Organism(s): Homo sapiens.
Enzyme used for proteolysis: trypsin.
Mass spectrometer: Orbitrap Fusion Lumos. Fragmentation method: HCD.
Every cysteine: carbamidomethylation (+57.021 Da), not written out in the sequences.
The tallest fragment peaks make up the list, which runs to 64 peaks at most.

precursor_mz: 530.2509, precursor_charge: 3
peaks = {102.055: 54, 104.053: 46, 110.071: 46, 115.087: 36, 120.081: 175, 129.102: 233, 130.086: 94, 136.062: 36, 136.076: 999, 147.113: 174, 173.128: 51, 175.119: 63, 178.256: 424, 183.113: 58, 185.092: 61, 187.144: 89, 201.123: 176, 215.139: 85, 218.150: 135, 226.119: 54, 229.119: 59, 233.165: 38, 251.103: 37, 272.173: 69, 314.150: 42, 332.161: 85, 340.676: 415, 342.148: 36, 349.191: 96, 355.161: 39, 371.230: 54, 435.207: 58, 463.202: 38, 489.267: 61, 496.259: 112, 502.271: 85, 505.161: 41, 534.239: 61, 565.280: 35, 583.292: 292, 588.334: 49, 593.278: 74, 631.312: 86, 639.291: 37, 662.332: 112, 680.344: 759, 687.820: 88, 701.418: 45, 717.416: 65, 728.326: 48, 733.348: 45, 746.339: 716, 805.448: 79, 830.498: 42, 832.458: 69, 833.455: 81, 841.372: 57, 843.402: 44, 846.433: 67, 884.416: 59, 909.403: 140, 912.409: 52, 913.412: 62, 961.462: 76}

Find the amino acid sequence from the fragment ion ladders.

Precursor: m/z 530.2509; charge: 3+; neutral mass: 1587.731 Da.

y series, read from the C-terminus, starting from water plus a proton (19.018):
y1 147.113: +128.095 = K
y2 218.150: +71.037 = A
y3 349.191: +131.041 = M
y4 496.259: +147.068 = F
y5 583.292: +87.033 = S
y6 680.344: +97.052 = P
y7 843.402: +163.058 = Y
Delta (MH+ - last y): 745.34 = unidentified residues

b-ion ladder, read starting at the N-terminus, from a single proton (1.007):
b? 371.230: +370.223 = unidentified residues
b? 502.271: +131.041 = M
b? 631.312: +129.041 = E
b? 746.339: +115.027 = D
b? 909.403: +163.064 = Y

Together the steps give (370.223 Da)MEDYPSFMAK, with each open stretch written as its mass.

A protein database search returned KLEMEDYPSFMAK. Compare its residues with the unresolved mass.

370.223 Da is KLE, whose residues add up to 370.222.
Total: 1587.731 Da calculated, 1587.731 Da from the precursor.

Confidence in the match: high, 99%
Assignments:
102.055 imm(E)
104.053 imm(M)
120.081 imm(F)
129.102 y1-H2O
130.086 y1-NH3
136.076 imm(Y)
147.113 y1
185.092 internal PS
201.123 y2-NH3
218.150 y2
332.161 y3-NH3
340.676 y6++
349.191 y3
371.230 b3
463.202 internal PSFM
496.259 y4
502.271 b4
505.161 internal EMED
534.239 internal PSFMA
565.280 y5-H2O
583.292 y5
631.312 b5
662.332 y6-H2O
680.344 y6
728.326 b6-H2O
746.339 b6
843.402 y7
909.403 b7